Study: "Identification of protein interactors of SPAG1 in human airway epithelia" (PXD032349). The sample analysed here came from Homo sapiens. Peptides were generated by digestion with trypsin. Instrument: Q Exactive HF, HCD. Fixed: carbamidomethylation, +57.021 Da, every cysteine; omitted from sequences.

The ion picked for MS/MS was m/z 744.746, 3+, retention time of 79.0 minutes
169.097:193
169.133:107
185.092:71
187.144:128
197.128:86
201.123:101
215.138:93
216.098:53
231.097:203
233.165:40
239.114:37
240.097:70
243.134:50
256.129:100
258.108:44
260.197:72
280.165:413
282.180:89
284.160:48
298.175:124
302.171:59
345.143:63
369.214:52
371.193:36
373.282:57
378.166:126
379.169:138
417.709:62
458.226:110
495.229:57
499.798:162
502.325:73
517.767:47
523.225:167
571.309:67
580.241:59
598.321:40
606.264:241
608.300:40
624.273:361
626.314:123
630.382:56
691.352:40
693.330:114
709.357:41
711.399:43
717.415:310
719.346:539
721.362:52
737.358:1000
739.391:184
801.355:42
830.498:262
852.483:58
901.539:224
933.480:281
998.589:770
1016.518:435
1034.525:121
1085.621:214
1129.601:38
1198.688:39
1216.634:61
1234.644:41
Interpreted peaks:
int. PA	169.097
int. PV-CO	169.133
int. SP	185.092
y3 2+	187.144
int. PV	197.128
int. VT	201.123
int. TL	215.138
int. SQ	216.098
int. HT	239.114
b2-H2O	240.097
int. EL	243.134
int. SPA	256.129
b2	258.108
y2	260.197
int. PVT-H2O	280.165
int. PAL	282.180
int. TLS-H2O	284.160
int. PVT	298.175
int. TLS	302.171
int. SQE	345.143
int. LSPA	369.214
int. QEL	371.193
y3	373.282
b7 2+	417.709
int. LSQE	458.226
a4	495.229
y9 2+	499.798
y4	502.325
b9 2+	517.767
b4	523.225
b5-H2O	606.264
b5	624.273
int. PALSQE	626.314
y5	630.382
y6	717.415
b6-H2O	719.346
b6	737.358
y7	830.498
y8	901.539
b8	933.480
y9	998.589
b9-H2O	1016.518
b9	1034.525
y10	1085.621
b10-H2O	1129.601
b11-H2O	1216.634
b11	1234.644
Candidate sequences:
1. [+42.0106]-SQQHTLPVTLSPALSQELLK - 99%
Modifications: acetylation on the N-terminus
Intensity explained: 86%
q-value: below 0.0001
Observed mass: 2231.216 Da